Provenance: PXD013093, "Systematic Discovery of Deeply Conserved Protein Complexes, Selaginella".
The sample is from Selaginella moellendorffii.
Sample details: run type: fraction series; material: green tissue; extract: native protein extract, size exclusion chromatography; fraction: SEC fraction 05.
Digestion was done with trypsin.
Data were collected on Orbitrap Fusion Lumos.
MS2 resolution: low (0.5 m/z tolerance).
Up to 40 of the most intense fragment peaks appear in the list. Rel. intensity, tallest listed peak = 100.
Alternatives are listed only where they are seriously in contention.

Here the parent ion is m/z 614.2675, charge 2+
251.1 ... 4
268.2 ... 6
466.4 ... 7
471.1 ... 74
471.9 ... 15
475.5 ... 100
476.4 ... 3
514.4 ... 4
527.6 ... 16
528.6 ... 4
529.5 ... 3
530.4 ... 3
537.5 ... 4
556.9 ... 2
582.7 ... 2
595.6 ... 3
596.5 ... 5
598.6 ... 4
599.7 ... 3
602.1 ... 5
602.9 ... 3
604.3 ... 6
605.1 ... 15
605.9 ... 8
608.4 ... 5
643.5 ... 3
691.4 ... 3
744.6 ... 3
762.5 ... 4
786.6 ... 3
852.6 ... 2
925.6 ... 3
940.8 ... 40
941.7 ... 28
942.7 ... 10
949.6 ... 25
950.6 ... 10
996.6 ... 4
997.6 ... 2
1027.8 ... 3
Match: DYPDEAAYAGR - 99%
PTMs: none; Chemical formula: C53H74N14O20; Intensity explained: 42%; Residues whose order the peaks leave open: D4-E5, G10-R11
Marked peaks:
251.1 ... 4 [none]
268.2 ... 6 [none]
466.4 ... 7 [y4]
471.1 ... 74 [none]
471.9 ... 15 [none]
475.5 ... 100 [y9(2+)]
476.4 ... 3 [none]
514.4 ... 4 [none]
527.6 ... 16 [none]
528.6 ... 4 [none]
529.5 ... 3 [none]
530.4 ... 3 [none]
537.5 ... 4 [y5]
556.9 ... 2 [y10(2+)]
582.7 ... 2 [none]
595.6 ... 3 [none]
596.5 ... 5 [none]
598.6 ... 4 [none]
599.7 ... 3 [none]
602.1 ... 5 [none]
602.9 ... 3 [none]
604.3 ... 6 [none]
605.1 ... 15 [p-H2O(2+)]
605.9 ... 8 [none]
608.4 ... 5 [y6]
643.5 ... 3 [none]
691.4 ... 3 [b6]
744.6 ... 3 [none]
762.5 ... 4 [b7]
786.6 ... 3 [none]
852.6 ... 2 [y8]
925.6 ... 3 [b8]
940.8 ... 40 [none]
941.7 ... 28 [none]
942.7 ... 10 [none]
949.6 ... 25 [y9]
950.6 ... 10 [y9 13C]
996.6 ... 4 [b9]
997.6 ... 2 [b9 13C]
1027.8 ... 3 [none]